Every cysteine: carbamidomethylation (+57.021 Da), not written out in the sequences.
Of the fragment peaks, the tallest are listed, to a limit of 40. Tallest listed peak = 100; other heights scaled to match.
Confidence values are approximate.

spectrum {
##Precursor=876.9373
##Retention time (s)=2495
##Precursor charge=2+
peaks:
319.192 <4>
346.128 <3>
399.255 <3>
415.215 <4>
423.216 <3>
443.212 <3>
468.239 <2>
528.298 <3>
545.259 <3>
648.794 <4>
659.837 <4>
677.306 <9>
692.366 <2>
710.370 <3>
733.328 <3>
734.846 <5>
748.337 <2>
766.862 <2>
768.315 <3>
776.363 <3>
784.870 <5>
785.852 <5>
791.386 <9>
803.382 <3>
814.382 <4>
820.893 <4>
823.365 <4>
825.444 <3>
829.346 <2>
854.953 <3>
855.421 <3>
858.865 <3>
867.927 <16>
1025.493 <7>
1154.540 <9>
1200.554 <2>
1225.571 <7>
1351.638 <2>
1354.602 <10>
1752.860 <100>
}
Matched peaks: y6 at 791.39 | y8 at 1025.49 | y9 at 1154.54 | y10 at 1225.57 | y11 at 1354.60 | y13++ at 784.87 | b4 at 399.26 | b5 at 528.30 | y13-NH3++ at 776.36 | b7-H2O at 710.37 | precursor-H2O++ at 867.93 | precursor at 1752.86 | ATLE internal at 415.22 | LEAE internal at 443.21
Leading candidate: IATLEAESFINDHHR
Confidence: probable, 90%
Close rivals: none
Modified residues: none
Molecular formula: C76H117N23O25
Calculated monoisotopic mass: 1751.8591 Da
Mass error: +0.5 ppm
Bond coverage: 6 of 14
Order not shown by the fragments: I1-A2, T3-L4, S8-F9, I10-R15

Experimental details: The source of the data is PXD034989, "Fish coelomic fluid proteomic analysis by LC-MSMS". The study characterises the proteome of rainbow trout coelomic fluid and looks for proteins that explain why salmonid eggs stay viable after ovulation. Coelomic fluid from three salmonid species was compared with ovarian fluid from non-salmonid fishes. Rainbow trout coelomic fluid was also fractionated by gel filtration and anion exchange, and the fractions that preserved egg viability were analysed. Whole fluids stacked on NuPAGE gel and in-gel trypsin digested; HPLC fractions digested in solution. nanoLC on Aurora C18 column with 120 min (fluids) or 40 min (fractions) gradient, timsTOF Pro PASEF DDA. Peptides were generated by digestion with trypsin. Spectra from timsTOF Pro.